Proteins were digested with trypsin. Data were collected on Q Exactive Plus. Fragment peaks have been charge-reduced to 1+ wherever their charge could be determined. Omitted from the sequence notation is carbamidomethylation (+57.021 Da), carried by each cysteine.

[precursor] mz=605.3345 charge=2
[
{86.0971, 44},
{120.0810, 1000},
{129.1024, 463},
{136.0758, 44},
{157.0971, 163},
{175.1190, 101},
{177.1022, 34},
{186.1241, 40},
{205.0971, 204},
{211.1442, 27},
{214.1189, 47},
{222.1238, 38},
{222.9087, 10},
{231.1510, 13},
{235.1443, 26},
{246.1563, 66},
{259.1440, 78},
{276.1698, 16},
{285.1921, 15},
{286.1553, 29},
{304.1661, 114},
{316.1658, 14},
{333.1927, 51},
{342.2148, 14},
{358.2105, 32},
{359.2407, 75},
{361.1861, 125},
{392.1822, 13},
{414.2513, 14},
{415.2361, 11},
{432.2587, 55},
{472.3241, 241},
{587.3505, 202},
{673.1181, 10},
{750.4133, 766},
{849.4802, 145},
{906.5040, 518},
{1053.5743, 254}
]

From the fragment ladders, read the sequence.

The precursor has m/z 605.3345 and charge 2+, which gives a neutral mass of 1208.654 Da.

Starting from water plus a proton (19.018), the y series reads from the C-terminus:
y1 175.1190: +156.1012 = R
y2 246.1563: +71.0373 = A
y3 359.2407: +113.0844 = L/I
y4 472.3241: +113.0834 = L/I
y5 587.3505: +115.0264 = D
y6 750.4133: +163.0628 = Y
y7 849.4802: +99.0669 = V
y8 906.5040: +57.0238 = G
y9 1053.5743: +147.0703 = F
Subtract the last y ion from the whole peptide (MH+): 156.09 = a gap that fits R, or G + V (order open)

b ladder (N-terminus first), start = proton (1.007):
b(n) 157.0971: +156.0898 = a gap that fits R, or G + V (order open)
b(n) 304.1661: +147.0690 = F
b(n) 361.1861: +57.0200 = G

That gives <gap 156.0898>FGVYDLLAR; these steps do not settle the rest. Each L may be isoleucine.

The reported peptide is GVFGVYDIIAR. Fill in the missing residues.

156.0898 Da is GV, whose residues add up to 156.090.
Peptide mass: 1208.655 Da (calculated).

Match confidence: confident, 99%
Fragment annotation: 175.12: y1+ | 246.16: y2+ | 359.24: y3+ | 472.32: y4+ | 587.35: y5+ | 750.41: y6+ | 849.48: y7+ | 906.50: y8+ | 1053.57: y9+ | 157.10: b2+ | 304.17: b3+ | 361.19: b4+ | 342.21: y3-NH3+ | 286.16: b3-H2O+ | 129.10: a2+ | 276.17: a3+ | 333.19: a4+ | 177.10: internal FG-CO | 205.10: internal FG | 392.18: internal YDI | 86.10: imm L/I | 120.08: imm F | 136.08: imm Y